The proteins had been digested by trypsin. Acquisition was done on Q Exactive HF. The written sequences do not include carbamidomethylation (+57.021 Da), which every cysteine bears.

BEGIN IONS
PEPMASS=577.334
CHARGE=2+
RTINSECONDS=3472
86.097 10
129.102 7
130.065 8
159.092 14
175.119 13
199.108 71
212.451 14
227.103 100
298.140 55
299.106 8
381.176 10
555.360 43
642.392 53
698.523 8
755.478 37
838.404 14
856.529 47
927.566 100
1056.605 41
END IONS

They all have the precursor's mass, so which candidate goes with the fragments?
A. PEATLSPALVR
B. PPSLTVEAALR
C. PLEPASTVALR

Answer: A

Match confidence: very high
Ion assignments: 227.10 is b2, 927.57 is y9, 199.11 is a2, 298.14 is b3, 642.39 is y6, 856.53 is y8, 555.36 is y5, 1056.61 is y10, 755.48 is y7, 175.12 is y1, 86.10 is immonium L/I, 381.18 is b4-18